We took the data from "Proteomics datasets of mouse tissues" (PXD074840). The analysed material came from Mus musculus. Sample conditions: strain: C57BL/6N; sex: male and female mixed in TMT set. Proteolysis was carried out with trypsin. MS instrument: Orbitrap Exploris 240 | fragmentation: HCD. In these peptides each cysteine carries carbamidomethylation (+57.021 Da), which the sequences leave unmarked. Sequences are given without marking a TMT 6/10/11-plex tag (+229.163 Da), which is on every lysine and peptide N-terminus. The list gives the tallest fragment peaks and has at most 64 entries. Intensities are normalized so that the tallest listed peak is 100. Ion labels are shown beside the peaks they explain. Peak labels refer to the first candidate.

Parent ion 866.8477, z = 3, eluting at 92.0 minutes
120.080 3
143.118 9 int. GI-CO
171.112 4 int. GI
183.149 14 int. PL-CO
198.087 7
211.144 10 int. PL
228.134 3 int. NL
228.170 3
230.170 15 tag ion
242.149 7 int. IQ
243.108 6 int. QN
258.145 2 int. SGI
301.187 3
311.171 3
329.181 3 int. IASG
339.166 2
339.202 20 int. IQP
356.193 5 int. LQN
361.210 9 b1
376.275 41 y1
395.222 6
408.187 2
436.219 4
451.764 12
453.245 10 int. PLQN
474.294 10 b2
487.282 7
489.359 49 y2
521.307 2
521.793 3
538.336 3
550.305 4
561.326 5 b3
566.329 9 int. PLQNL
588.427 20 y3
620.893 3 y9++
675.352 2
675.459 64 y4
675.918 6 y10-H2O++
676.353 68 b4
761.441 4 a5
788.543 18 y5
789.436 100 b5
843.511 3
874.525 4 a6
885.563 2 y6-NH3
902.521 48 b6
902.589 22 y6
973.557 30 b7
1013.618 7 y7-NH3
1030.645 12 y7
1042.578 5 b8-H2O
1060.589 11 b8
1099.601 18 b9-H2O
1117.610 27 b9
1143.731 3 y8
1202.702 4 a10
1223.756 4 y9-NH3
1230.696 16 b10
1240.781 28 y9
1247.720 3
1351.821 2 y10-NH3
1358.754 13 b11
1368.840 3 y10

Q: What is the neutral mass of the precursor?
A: 2597.521 Da, the result of (m/z minus 1.00728) times 3.

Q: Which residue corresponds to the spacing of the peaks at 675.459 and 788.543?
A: The gap comes to 113.084. The residue that fits is leucine or isoleucine (L/I), residue mass 113.084.

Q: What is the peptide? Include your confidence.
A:
1. MISDLIASGIQPLQNLSVLK: very high

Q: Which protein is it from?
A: Maleylacetoacetate isomerase (Gstz1, Q9WVL0), residues 101 to 120.

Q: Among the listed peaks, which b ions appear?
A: b1, b2, b3, b4, b5, b6, b7, b8, b9, b10 and b11.

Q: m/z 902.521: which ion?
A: The signal at m/z 902.521 corresponds to b6, namely the first 6 residues (MISDLI), charge 1+.